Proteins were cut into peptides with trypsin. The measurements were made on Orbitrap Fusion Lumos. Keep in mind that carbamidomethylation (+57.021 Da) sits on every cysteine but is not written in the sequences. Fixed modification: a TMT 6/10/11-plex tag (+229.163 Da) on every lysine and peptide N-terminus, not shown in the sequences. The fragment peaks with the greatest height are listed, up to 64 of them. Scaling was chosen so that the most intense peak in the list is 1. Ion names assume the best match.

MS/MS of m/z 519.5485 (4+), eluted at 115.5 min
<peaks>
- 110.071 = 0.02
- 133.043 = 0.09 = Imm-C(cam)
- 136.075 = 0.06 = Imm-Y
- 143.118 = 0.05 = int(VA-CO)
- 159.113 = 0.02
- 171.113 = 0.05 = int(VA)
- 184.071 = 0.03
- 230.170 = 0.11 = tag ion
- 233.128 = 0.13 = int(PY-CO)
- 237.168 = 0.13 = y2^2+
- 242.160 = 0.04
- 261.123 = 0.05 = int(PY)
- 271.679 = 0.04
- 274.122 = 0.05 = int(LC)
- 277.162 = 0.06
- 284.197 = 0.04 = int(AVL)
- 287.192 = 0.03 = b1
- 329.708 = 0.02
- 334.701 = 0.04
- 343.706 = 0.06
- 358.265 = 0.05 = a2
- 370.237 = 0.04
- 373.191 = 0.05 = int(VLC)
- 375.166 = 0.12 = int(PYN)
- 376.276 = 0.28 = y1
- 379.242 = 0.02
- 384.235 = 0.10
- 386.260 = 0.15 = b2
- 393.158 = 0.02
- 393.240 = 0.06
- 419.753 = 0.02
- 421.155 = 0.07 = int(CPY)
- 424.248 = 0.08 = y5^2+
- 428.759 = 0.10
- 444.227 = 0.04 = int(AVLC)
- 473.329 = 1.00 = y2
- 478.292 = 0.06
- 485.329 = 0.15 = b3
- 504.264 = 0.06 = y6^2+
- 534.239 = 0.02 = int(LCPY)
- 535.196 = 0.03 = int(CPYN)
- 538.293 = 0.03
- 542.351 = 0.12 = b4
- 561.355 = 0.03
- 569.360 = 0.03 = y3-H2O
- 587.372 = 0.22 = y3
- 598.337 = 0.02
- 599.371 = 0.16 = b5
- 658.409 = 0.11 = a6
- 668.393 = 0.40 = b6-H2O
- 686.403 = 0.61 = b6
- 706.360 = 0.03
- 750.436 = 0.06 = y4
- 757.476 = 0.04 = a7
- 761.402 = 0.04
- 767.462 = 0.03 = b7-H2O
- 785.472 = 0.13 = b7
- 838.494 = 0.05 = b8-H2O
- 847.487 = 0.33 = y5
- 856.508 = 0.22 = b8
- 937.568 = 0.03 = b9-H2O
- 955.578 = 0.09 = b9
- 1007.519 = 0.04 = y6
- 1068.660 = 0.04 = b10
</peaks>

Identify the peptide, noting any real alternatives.
GVVGGSVAVLCPYNPK, very strong

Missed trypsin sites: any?
Missed cleavages: none.